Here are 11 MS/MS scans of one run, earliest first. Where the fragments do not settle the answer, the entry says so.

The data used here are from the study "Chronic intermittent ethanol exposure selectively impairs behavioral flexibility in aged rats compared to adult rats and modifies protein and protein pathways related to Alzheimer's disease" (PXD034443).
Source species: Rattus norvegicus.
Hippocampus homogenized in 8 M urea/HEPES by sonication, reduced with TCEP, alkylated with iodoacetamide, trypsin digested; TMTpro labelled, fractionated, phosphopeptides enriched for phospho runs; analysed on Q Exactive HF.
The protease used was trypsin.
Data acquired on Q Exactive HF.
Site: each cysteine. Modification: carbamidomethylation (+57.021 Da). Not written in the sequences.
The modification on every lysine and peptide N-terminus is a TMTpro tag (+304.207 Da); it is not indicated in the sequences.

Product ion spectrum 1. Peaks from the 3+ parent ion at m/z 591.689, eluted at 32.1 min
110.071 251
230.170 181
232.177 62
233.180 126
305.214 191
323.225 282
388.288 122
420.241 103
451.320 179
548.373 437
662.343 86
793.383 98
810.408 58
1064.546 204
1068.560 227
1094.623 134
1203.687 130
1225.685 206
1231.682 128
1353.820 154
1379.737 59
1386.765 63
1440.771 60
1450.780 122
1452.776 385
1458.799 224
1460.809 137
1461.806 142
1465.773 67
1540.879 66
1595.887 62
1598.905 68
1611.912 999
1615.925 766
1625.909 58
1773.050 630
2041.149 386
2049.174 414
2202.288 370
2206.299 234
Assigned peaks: parent at 1773.050 | y2 at 548.373 | b5 at 1225.685 | whole tag at 305.214 | y1 at 451.320 | y6 at 1353.820 | b1 at 420.241 | b4 at 793.383 | b3 at 662.343
Proposed peptide: DNQMKPK
P(correct): 90%

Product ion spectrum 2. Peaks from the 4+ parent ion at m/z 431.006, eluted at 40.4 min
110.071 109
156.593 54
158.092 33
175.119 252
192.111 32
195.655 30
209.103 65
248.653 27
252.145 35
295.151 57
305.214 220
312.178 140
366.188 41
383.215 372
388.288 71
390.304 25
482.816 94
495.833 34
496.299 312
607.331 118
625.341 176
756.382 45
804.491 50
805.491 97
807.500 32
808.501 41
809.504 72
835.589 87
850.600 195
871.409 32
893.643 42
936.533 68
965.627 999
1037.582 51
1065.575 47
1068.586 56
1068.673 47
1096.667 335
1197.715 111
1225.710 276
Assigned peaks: b3 at 965.627 | y3 at 383.215 | b4 at 1096.667 | y4 at 496.299 | b5 at 1225.710 | y1 at 175.119 | whole tag at 305.214 | b2 at 850.600 | y5 at 625.341 | y2 at 312.178 | y5-H2O at 607.331 | a5 at 1197.715 | imm(H) at 110.071 | internal AH at 209.103 | y2-NH3 at 295.151 | y2(2+) at 156.593 | a4 at 1068.673 | y6 at 756.382 | y3-NH3 at 366.188 | y1-NH3 at 158.092 | y7 at 871.409 | y3(2+) at 192.111 | y4(2+) at 248.653 | a1 at 390.304
Proposed peptide: LKDMELAHR
P(correct): 99%

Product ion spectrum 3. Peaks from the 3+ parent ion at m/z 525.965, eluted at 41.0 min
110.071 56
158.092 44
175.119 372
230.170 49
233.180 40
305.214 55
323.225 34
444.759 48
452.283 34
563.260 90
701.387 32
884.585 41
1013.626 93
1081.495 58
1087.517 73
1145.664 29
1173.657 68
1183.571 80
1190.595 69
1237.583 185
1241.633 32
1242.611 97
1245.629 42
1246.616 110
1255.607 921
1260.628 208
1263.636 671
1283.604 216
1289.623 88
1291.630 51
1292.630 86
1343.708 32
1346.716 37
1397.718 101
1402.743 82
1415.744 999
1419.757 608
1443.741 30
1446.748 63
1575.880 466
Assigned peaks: parent at 1575.880 | y1 at 175.119 | b3 at 1013.626 | y4 at 563.260 | b4 at 1173.657 | whole tag at 305.214 | y1-NH3 at 158.092 | b2 at 884.585 | b1 at 452.283 | b6(2+) at 701.387 | a4 at 1145.664
Proposed peptide: FKECLDR
P(correct): 90%

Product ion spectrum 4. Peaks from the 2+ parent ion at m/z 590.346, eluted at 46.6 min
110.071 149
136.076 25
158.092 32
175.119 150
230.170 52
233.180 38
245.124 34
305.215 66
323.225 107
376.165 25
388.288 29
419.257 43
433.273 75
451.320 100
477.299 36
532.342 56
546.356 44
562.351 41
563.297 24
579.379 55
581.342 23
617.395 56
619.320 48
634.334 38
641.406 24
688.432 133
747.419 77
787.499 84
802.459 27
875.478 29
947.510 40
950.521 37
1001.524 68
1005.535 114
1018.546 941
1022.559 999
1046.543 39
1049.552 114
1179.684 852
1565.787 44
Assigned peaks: parent at 1179.684 | y1 at 175.119 | b4 at 688.432 | b5 at 787.499 | y7 at 747.419 | b1 at 433.273 | whole tag at 305.215 | b3 at 617.395 | b2 at 546.356 | y6 at 634.334 | y2-NH3 at 245.124 | y1-NH3 at 158.092 | y3-NH3 at 376.165 | y5 at 563.297 | parent-H2O(2+) at 581.342
Proposed peptide: QIAAVMSR
P(correct): 99%

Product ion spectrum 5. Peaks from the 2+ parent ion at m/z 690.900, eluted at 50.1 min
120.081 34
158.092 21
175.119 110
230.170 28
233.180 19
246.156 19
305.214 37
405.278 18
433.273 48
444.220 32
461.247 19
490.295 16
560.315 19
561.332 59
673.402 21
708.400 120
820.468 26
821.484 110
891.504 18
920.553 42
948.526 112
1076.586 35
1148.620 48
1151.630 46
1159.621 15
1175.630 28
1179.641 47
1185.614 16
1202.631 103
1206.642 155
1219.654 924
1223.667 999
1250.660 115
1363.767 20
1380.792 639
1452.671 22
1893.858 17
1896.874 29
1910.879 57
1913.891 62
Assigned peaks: parent at 1380.792 | b4 at 708.400 | y9 at 948.526 | y1 at 175.119 | b5 at 821.484 | b3 at 561.332 | b1 at 433.273 | b6 at 920.553 | whole tag at 305.214 | imm(F) at 120.081 | y4-NH3 at 444.220 | y7 at 820.468 | y1-NH3 at 158.092 | y6 at 673.402 | y2 at 246.156 | y4 at 461.247 | y5 at 560.315 | a1 at 405.278 | y8 at 891.504 | b2 at 490.295
Proposed peptide: QGAFLVNTAR
P(correct): 99%

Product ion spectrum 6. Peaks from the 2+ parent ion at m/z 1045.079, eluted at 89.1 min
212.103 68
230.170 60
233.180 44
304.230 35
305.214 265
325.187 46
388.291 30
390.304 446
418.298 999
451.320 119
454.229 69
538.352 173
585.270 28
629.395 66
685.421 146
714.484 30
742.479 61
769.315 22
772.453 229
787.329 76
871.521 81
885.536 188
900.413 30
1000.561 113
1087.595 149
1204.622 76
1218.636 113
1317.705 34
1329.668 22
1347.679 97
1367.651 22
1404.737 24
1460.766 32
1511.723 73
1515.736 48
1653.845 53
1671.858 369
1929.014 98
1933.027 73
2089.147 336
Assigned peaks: b1 at 418.298 | a1 at 390.304 | y12 at 1671.858 | parent at 2089.147 | whole tag at 305.214 | y4 at 772.453 | y5 at 885.536 | y2 at 538.352 | y7 at 1087.595 | y3 at 685.421 | y1 at 451.320 | y8 at 1218.636 | y6 at 1000.561 | y9 at 1347.679 | b5 at 871.521 | b8 at 1204.622 | internal PNIE at 454.229 | internal PN at 212.103 | b3 at 629.395 | b4 at 742.479 | y12-H2O at 1653.845 | internal PNI at 325.187 | b9 at 1317.705 | y10 at 1460.766 | a4 at 714.484 | internal PNIEM at 585.270 | b10 at 1404.737 | y9-H2O at 1329.668
Proposed peptide: IPNIEMSDLSFSK
P(correct): 99%

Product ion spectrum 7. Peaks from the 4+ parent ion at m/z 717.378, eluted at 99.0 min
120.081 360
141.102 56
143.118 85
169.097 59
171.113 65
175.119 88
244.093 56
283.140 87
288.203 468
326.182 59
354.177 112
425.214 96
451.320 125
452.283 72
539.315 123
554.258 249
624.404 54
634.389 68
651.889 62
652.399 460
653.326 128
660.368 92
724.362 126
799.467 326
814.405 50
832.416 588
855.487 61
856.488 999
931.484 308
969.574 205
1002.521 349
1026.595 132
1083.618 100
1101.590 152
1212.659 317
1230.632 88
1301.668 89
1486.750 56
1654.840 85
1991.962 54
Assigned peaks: b5 at 856.488 | y8 at 832.416 | y2 at 288.203 | b3 at 652.399 | imm(F) at 120.081 | y10 at 1002.521 | b4 at 799.467 | b9 at 1212.659 | y9 at 931.484 | b6 at 969.574 | y11 at 1101.590 | b7 at 1026.595 | b2 at 539.315 | internal PAGGA at 354.177 | b8 at 1083.618 | internal PAGGAA at 425.214 | y6 at 660.368 | y13 at 1301.668 | y1 at 175.119 | y12 at 1230.632 | internal PAGG at 283.140 | internal GL-CO at 143.118 | y18 at 1654.840 | b1 at 452.283 | b3-H2O at 634.389 | internal GL at 171.113 | internal PA at 169.097 | internal PA-CO at 141.102 | internal GGE at 244.093 | y16 at 1486.750 | a3 at 624.404 | y8-H2O at 814.405
Proposed peptide: FSLFGLGGEPAGGAAEVAVDGGTVDLR
P(correct): 99%

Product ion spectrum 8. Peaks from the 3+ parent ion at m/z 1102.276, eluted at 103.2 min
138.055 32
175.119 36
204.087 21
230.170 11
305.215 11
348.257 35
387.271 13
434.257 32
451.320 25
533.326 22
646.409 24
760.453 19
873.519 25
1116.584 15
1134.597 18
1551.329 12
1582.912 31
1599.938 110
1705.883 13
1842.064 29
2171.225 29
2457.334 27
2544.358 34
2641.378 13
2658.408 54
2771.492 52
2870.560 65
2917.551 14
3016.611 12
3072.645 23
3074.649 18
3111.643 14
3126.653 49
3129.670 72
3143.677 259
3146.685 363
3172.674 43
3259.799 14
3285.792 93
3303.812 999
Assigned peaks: y13 at 1599.938 | b21-H2O at 2658.408 | b22-H2O at 2771.492 | y1 at 175.119 | b1 at 434.257 | y13-NH3 at 1582.912 | y18 at 2171.225 | y15 at 1842.064 | y7 at 873.519 | b3 at 646.409 | b2 at 533.326 | b4 at 760.453 | b8 at 1134.597 | b8-H2O at 1116.584 | b13 at 1705.883 | y23-H2O at 2641.378 | y3 at 387.271 | whole tag at 305.215
Proposed peptide: EVLNSGTELSEIEPNVFLRPFLEVIR
P(correct): 90%

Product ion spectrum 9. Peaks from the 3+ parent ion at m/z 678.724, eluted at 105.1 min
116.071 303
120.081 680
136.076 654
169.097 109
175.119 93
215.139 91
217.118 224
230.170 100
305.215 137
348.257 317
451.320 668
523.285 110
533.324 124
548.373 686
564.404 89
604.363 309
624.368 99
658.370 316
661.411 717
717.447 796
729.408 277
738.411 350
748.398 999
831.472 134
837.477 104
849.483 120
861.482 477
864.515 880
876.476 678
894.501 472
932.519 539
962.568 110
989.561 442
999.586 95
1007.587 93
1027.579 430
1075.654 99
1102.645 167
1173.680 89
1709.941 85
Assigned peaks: b5 at 748.398 | imm(F) at 120.081 | y7 at 876.476 | b7 at 932.519 | b6 at 861.482 | y8 at 989.561 | y5 at 658.370 | y6 at 729.408 | y9 at 1102.645 | whole tag at 305.215 | b2 at 523.285 | y1 at 175.119 | y10 at 1173.680
Proposed peptide: MSPGALAIIFAPCLLR
P(correct): 99%

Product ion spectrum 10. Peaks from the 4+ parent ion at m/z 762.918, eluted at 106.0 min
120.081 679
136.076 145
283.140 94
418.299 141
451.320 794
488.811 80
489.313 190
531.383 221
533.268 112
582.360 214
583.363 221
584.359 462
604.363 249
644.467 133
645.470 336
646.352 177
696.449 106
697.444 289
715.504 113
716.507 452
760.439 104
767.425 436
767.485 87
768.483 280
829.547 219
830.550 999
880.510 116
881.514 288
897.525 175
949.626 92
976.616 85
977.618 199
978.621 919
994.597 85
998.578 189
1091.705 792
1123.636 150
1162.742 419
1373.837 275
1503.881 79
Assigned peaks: b4 at 767.425 | b3 at 604.363 | y5 at 646.352 | imm(Y) at 136.076 | b5 at 880.510 | y4 at 533.268
Proposed peptide: AVEYLLELNNIIESQQQLLETQR
P(correct): 60%

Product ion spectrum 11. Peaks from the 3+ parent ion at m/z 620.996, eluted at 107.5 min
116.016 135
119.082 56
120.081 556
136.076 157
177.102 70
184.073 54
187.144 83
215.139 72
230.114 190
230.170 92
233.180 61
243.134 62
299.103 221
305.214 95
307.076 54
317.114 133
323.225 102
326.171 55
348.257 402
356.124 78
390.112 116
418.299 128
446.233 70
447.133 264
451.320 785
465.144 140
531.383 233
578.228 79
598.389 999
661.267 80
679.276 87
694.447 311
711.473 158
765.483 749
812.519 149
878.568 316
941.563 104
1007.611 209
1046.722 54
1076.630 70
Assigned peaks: b4 at 765.483 | imm(F) at 120.081 | b5 at 878.568 | b3 at 694.447 | b2 at 531.383 | b6 at 1007.611 | imm(Y) at 136.076 | b1 at 418.299 | whole tag at 305.214
Proposed peptide: LLYAIECAAGFELS
P(correct): 90%